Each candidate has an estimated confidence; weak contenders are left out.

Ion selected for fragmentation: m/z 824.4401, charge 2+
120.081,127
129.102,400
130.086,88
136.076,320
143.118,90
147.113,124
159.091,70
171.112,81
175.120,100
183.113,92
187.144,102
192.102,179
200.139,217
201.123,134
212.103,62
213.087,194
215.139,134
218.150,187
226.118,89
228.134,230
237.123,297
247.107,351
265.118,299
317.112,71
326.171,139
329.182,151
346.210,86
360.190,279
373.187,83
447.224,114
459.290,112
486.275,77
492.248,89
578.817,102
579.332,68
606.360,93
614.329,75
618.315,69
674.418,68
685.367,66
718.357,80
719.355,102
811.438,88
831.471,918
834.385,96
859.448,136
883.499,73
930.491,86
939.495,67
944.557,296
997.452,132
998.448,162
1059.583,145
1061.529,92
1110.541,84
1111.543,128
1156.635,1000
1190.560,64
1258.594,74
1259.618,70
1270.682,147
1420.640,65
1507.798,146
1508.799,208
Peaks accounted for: 147.113 y1, 218.150 y2, 346.210 y3, 459.290 y4, 606.360 y5, 831.471 y7, 944.557 y8, 1059.583 y9, 1156.635 y10, 578.817 y10++, 1270.682 y11, 265.118 b2, 492.248 b4, 129.102 y1-H2O, 130.086 y1-NH3, 200.139 y2-H2O, 201.123 y2-NH3, 329.182 y3-NH3, 247.107 b2-H2O, 360.190 b3-H2O, 237.123 a2, 187.144 internal TL-CO, 212.103 internal NP, 213.087 internal PD, 215.139 internal TL, 226.118 internal PQ, 228.134 internal LN, 326.171 internal PDL, 373.187 internal PQF, 614.329 internal PQFLQ, 685.367 internal PQFLQA, 120.081 imm. F, 136.076 imm. Y
Candidate: YTLNPDLPQFLQAK
Probability: 99%
Precursor error: -0.7 ppm
Cleavages seen: 11 of 13
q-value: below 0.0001
Source protein: Nebulin (Neb, A0A571BF58)
Position in protein: 1267-1280
Species: Mus musculus
Neutral mass: 1646.866 Da

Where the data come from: The analysed material came from Mus musculus. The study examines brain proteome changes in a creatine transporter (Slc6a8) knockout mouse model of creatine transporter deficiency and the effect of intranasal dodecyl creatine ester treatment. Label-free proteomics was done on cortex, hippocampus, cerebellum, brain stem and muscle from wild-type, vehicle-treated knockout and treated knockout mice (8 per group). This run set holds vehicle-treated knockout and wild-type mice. Enzyme used for proteolysis: trypsin. Recorded with HCD fragmentation (instrument: Q Exactive HF).